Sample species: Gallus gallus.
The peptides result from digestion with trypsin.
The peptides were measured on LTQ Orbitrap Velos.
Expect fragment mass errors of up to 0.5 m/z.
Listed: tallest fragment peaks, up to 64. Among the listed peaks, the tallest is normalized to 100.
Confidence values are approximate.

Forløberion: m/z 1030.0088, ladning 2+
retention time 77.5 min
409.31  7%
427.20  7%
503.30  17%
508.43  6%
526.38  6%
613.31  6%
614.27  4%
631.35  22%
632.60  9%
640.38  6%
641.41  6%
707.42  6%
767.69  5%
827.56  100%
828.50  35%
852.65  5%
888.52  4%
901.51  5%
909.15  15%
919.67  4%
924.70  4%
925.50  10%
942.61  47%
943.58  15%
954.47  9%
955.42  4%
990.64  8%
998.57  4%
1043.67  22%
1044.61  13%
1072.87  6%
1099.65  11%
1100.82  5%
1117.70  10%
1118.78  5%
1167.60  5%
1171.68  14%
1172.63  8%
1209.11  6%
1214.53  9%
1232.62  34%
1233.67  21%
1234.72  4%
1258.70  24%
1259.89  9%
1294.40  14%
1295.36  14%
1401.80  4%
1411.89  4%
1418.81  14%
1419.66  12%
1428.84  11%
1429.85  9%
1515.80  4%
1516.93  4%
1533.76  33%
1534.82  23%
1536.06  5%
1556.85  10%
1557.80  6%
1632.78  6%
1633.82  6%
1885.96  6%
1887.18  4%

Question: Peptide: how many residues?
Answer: The peptide is 18 residues long.

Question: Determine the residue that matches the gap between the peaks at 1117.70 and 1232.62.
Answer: The spacing of 114.92 matches aspartate (D), whose residue mass is 115.03.

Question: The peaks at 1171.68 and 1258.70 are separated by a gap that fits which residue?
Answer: The match is serine (S): gap 87.02, residue mass 87.03.

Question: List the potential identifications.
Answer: EILAVDC(cam)SQTDPVQSQLR - 99%

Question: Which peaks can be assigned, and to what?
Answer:
  409.31 b4-H2O
  427.20 b4
  503.30 y4
  508.43 b5-H2O
  526.38 b5
  631.35 y5
  641.41 b6
  767.69 y13++
  827.56 y7
  828.50 y7 isotope
  852.65 y15++
  888.52 b8
  909.15 y16++
  924.70 y8-H2O
  925.50 y8-NH3
  942.61 y8
  943.58 y8 isotope
  998.57 b9-H2O
  1043.67 y9
  1044.61 y9 isotope
  1099.65 b10-H2O
  1100.82 b10-H2O isotope
  1117.70 b10
  1118.78 b10 isotope
  1171.68 y10
  1172.63 y10 isotope
  1214.53 b11-H2O
  1232.62 b11
  1233.67 b11 isotope
  1258.70 y11
  1259.89 y11 isotope
  1401.80 y12-NH3
  1418.81 y12
  1419.66 y12 isotope
  1428.84 b13
  1429.85 b13 isotope
  1515.80 y13-H2O
  1533.76 y13
  1534.82 y13 isotope
  1556.85 b14
  1557.80 b14 isotope
  1632.78 y14
  1633.82 y14 isotope

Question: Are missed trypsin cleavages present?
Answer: No, none.